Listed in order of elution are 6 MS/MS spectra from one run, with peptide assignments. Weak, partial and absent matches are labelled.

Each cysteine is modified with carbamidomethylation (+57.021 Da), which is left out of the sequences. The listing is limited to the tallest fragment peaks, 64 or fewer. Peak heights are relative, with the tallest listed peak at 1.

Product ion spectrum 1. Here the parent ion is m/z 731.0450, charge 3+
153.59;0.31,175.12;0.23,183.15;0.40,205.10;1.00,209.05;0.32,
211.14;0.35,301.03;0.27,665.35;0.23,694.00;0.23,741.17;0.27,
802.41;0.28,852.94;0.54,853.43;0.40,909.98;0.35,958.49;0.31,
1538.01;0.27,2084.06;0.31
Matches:
1. FGAPLTFQTGGHKETVESKR as its M+1 isotope - 60%
2. anything else - 40%
Fragment matches:
153.59;0.31 (unassigned),175.12;0.23 (y1),183.15;0.40 (unassigned),205.10;1.00 (b2),209.05;0.32 (unassigned),
211.14;0.35 (unassigned),301.03;0.27 (unassigned),665.35;0.23 (unassigned),694.00;0.23 (unassigned),741.17;0.27 (unassigned),
802.41;0.28 (y14++),852.94;0.54 (y15++),853.43;0.40 (unassigned),909.98;0.35 (unassigned),958.49;0.31 (unassigned),
1538.01;0.27 (unassigned),2084.06;0.31 (unassigned)

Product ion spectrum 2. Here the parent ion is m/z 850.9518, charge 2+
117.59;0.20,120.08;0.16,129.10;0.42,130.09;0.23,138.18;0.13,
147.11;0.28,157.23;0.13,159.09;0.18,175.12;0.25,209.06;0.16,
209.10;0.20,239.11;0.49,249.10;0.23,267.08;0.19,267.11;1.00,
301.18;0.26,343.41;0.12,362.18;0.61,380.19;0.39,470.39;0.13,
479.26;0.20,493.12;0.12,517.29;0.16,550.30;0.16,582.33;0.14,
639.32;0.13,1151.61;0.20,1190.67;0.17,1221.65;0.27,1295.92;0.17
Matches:
1. HELVASFQALSGEALK as its M+1 isotope - 90%
Modified residues: none; Formula: C76H122N20O24; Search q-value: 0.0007
Fragment matches:
117.59;0.20 (unassigned),120.08;0.16 (F immonium),129.10;0.42 (y1-H2O),130.09;0.23 (y1-NH3),138.18;0.13 (unassigned),
147.11;0.28 (y1),157.23;0.13 (unassigned),159.09;0.18 (unassigned),175.12;0.25 (unassigned),209.06;0.16 (unassigned),
209.10;0.20 (unassigned),239.11;0.49 (a2),249.10;0.23 (b2-H2O),267.08;0.19 (unassigned),267.11;1.00 (b2),
301.18;0.26 (unassigned),343.41;0.12 (unassigned),362.18;0.61 (b3-H2O),380.19;0.39 (b3),470.39;0.13 (unassigned),
479.26;0.20 (b4),493.12;0.12 (unassigned),517.29;0.16 (y5),550.30;0.16 (b5),582.33;0.14 (unassigned),
639.32;0.13 (unassigned),1151.61;0.20 (unassigned),1190.67;0.17 (unassigned),1221.65;0.27 (y12),1295.92;0.17 (unassigned)

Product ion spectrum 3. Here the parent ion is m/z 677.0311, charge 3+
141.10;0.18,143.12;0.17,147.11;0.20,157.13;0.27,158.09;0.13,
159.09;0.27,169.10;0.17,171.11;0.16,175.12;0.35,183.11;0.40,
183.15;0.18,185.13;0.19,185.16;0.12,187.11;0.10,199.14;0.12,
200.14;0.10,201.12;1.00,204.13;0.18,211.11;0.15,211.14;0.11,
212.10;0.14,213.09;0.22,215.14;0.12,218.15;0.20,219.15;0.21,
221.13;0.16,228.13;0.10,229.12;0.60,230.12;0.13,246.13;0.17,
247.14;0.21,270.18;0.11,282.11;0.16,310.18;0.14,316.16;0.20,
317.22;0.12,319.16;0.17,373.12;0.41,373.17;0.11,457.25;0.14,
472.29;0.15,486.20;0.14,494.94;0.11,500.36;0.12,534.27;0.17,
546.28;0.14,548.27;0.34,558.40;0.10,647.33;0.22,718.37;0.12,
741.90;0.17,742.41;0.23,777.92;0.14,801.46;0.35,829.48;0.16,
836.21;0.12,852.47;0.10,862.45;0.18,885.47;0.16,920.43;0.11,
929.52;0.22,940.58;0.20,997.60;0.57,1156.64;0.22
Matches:
1. EVVFAPDCIGPAVDKLVAK as its M+1 isotope - 90%
Modified residues: only the fixed ones; Formula: C92H150N22O27S; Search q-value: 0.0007
Fragment matches:
141.10;0.18 (unassigned),143.12;0.17 (unassigned),147.11;0.20 (y1),157.13;0.27 (unassigned),158.09;0.13 (unassigned),
159.09;0.27 (unassigned),169.10;0.17 (unassigned),171.11;0.16 (unassigned),175.12;0.35 (unassigned),183.11;0.40 (unassigned),
183.15;0.18 (unassigned),185.13;0.19 (unassigned),185.16;0.12 (unassigned),187.11;0.10 (unassigned),199.14;0.12 (unassigned),
200.14;0.10 (y2-H2O),201.12;1.00 (a2),204.13;0.18 (unassigned),211.11;0.15 (b2-H2O),211.14;0.11 (unassigned),
212.10;0.14 (unassigned),213.09;0.22 (unassigned),215.14;0.12 (unassigned),218.15;0.20 (y2),219.15;0.21 (unassigned),
221.13;0.16 (unassigned),228.13;0.10 (unassigned),229.12;0.60 (b2),230.12;0.13 (unassigned),246.13;0.17 (unassigned),
247.14;0.21 (unassigned),270.18;0.11 (unassigned),282.11;0.16 (unassigned),310.18;0.14 (b3-H2O),316.16;0.20 (internal FAP),
317.22;0.12 (y3),319.16;0.17 (unassigned),373.12;0.41 (internal PDC),373.17;0.11 (unassigned),457.25;0.14 (b4-H2O),
472.29;0.15 (unassigned),486.20;0.14 (internal PDCI),494.94;0.11 (unassigned),500.36;0.12 (unassigned),534.27;0.17 (unassigned),
546.28;0.14 (unassigned),548.27;0.34 (unassigned),558.40;0.10 (y5),647.33;0.22 (unassigned),718.37;0.12 (unassigned),
741.90;0.17 (y14++),742.41;0.23 (y14++ isotope),777.92;0.14 (unassigned),801.46;0.35 (unassigned),829.48;0.16 (unassigned),
836.21;0.12 (unassigned),852.47;0.10 (unassigned),862.45;0.18 (unassigned),885.47;0.16 (unassigned),920.43;0.11 (unassigned),
929.52;0.22 (unassigned),940.58;0.20 (y9),997.60;0.57 (y10),1156.64;0.22 (unassigned)

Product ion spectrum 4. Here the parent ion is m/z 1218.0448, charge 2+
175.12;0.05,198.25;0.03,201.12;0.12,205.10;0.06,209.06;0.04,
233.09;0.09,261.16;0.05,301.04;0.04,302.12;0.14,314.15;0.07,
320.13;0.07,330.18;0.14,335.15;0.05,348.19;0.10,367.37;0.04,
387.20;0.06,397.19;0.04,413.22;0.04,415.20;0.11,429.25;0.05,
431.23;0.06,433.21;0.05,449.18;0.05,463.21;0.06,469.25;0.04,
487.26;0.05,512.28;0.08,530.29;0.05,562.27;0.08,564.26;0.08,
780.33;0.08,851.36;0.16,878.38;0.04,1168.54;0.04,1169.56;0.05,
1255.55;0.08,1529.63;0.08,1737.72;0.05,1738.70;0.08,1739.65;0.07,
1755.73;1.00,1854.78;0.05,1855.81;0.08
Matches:
1. TMSLFVPENCSGFIASETGACR as its M+1 isotope - 99%
Modified residues: only the fixed ones; Formula: C102H160N28O35S3; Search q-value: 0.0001
Fragment matches:
175.12;0.05 (y1),198.25;0.03 (unassigned),201.12;0.12 (internal SL),205.10;0.06 (a2),209.06;0.04 (unassigned),
233.09;0.09 (b2),261.16;0.05 (internal LF),301.04;0.04 (unassigned),302.12;0.14 (b3-H2O),314.15;0.07 (unassigned),
320.13;0.07 (b3),330.18;0.14 (internal SLF-H2O),335.15;0.05 (y2),348.19;0.10 (internal SLF),367.37;0.04 (unassigned),
387.20;0.06 (unassigned),397.19;0.04 (unassigned),413.22;0.04 (unassigned),415.20;0.11 (b4-H2O),429.25;0.05 (unassigned),
431.23;0.06 (unassigned),433.21;0.05 (b4),449.18;0.05 (unassigned),463.21;0.06 (y4),469.25;0.04 (unassigned),
487.26;0.05 (unassigned),512.28;0.08 (unassigned),530.29;0.05 (unassigned),562.27;0.08 (b5-H2O),564.26;0.08 (y5),
780.33;0.08 (y7),851.36;0.16 (y8),878.38;0.04 (y16++),1168.54;0.04 (y11),1169.56;0.05 (unassigned),
1255.55;0.08 (y12),1529.63;0.08 (y14),1737.72;0.05 (y16-H2O),1738.70;0.08 (y16-NH3),1739.65;0.07 (unassigned),
1755.73;1.00 (y16),1854.78;0.05 (y17),1855.81;0.08 (unassigned)

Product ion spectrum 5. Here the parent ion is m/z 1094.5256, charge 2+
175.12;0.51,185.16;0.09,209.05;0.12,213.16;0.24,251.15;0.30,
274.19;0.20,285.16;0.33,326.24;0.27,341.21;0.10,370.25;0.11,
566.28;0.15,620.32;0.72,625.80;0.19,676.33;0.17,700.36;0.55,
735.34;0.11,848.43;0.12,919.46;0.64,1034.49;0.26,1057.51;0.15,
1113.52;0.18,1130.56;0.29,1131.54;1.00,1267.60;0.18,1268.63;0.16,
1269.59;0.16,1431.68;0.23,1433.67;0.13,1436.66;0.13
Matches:
1. VANLYDMIHPN(deam)ALDNMTVR - 99%
Modified residues: deamidation on N11; Formula: C94H150N26O30S2; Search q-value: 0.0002
Fragment matches:
175.12;0.51 (y1),185.16;0.09 (unassigned),209.05;0.12 (unassigned),213.16;0.24 (unassigned),251.15;0.30 (internal IH),
274.19;0.20 (y2),285.16;0.33 (b3),326.24;0.27 (unassigned),341.21;0.10 (unassigned),370.25;0.11 (unassigned),
566.28;0.15 (y10++),620.32;0.72 (y5),625.80;0.19 (y11-H2O++),676.33;0.17 (b6),700.36;0.55 (unassigned),
735.34;0.11 (y6),848.43;0.12 (y7),919.46;0.64 (y8),1034.49;0.26 (y9),1057.51;0.15 (b9),
1113.52;0.18 (y10-H2O),1130.56;0.29 (unassigned),1131.54;1.00 (y10),1267.60;0.18 (unassigned),1268.63;0.16 (unassigned),
1269.59;0.16 (b11),1431.68;0.23 (unassigned),1433.67;0.13 (unassigned),1436.66;0.13 (unassigned)

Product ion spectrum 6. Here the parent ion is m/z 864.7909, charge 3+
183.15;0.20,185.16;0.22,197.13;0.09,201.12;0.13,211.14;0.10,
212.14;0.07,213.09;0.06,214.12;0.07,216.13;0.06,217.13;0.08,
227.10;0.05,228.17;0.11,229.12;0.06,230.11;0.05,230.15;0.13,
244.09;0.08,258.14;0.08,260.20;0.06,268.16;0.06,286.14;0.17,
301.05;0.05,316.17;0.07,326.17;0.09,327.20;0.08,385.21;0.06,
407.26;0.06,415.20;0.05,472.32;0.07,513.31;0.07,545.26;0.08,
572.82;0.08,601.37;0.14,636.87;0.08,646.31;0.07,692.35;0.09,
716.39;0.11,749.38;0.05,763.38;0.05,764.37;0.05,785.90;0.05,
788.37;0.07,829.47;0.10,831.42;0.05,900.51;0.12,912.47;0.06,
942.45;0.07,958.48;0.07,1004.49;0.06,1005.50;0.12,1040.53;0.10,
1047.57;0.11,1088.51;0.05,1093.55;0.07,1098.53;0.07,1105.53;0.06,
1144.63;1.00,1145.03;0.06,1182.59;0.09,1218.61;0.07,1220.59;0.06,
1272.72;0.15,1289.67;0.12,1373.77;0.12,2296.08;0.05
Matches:
1. VKGLDAGADDYLTKPFAIDELLAR as its M+1 isotope - 99%
Modified residues: none; Formula: C117H187N29O37; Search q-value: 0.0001
Fragment matches:
183.15;0.20 (unassigned),185.16;0.22 (unassigned),197.13;0.09 (unassigned),201.12;0.13 (internal LD-CO),211.14;0.10 (b2-NH3),
212.14;0.07 (internal TK-H2O),213.09;0.06 (unassigned),214.12;0.07 (unassigned),216.13;0.06 (unassigned),217.13;0.08 (unassigned),
227.10;0.05 (unassigned),228.17;0.11 (b2),229.12;0.06 (internal LD),230.11;0.05 (unassigned),230.15;0.13 (internal TK),
244.09;0.08 (internal DAG),258.14;0.08 (unassigned),260.20;0.06 (unassigned),268.16;0.06 (b3-NH3),286.14;0.17 (internal GLD),
301.05;0.05 (unassigned),316.17;0.07 (internal PFA),326.17;0.09 (unassigned),327.20;0.08 (internal TKP),385.21;0.06 (unassigned),
407.26;0.06 (unassigned),415.20;0.05 (unassigned),472.32;0.07 (y4),513.31;0.07 (b5),545.26;0.08 (unassigned),
572.82;0.08 (y10++),601.37;0.14 (y5),636.87;0.08 (y11++),646.31;0.07 (unassigned),692.35;0.09 (unassigned),
716.39;0.11 (y6),749.38;0.05 (unassigned),763.38;0.05 (unassigned),764.37;0.05 (unassigned),785.90;0.05 (unassigned),
788.37;0.07 (unassigned),829.47;0.10 (y7),831.42;0.05 (unassigned),900.51;0.12 (y8),912.47;0.06 (unassigned),
942.45;0.07 (b10),958.48;0.07 (unassigned),1004.49;0.06 (unassigned),1005.50;0.12 (unassigned),1040.53;0.10 (unassigned),
1047.57;0.11 (y9),1088.51;0.05 (b11-NH3),1093.55;0.07 (unassigned),1098.53;0.07 (unassigned),1105.53;0.06 (b11),
1144.63;1.00 (y10),1145.03;0.06 (unassigned),1182.59;0.09 (y22++),1218.61;0.07 (b12),1220.59;0.06 (unassigned),
1272.72;0.15 (y11),1289.67;0.12 (unassigned),1373.77;0.12 (y12),2296.08;0.05 (unassigned)

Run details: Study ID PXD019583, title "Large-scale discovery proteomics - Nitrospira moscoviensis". The origin of the sample is Nitrospira moscoviensis. Sample details: run type: fraction series; strain: M-1; genome: NZ_CP011801.1; material: cells; medium: NOB mineral salts medium with nitrite; setting: membrane bioreactor, steady state; extract: soluble protein fraction, high pH reversed-phase fractionated; fraction: high pH fraction 6. Digestion enzyme: trypsin. Mass spectrometer: Q Exactive.